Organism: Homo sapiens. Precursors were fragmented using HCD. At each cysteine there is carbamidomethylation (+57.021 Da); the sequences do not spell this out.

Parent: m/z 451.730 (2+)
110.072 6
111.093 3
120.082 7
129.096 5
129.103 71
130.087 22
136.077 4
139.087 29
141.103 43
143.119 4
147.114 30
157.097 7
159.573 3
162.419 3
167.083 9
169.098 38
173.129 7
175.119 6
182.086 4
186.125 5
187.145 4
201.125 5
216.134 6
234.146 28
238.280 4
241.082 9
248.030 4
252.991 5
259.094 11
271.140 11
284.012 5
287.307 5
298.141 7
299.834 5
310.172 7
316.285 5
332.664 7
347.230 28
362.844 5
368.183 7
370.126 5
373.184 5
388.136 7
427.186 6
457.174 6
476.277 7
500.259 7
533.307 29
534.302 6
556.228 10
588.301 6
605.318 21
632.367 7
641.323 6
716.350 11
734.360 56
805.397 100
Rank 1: PAEEELSK (prob. 0.99)
Theoretical neutral mass: 901.4393 Da | Intensity explained: 68% | Species: Homo sapiens | Neutral mass: 901.445 Da
Peaks accounted for:
mz,ion
129.103,y1-H2O
130.087,y1-NH3
141.103,a2
147.114,y1
169.098,b2
173.129,internal-LS-CO
201.125,internal-LS
216.134,y2-H2O
234.146,y2
241.082,internal-EE-H2O
259.094,internal-EE
298.141,b3
347.230,y3
370.126,internal-EEE-H2O
388.136,internal-EEE
427.186,b4
476.277,y4
556.228,b5
605.318,y5
716.350,y6-H2O
734.360,y6
805.397,y7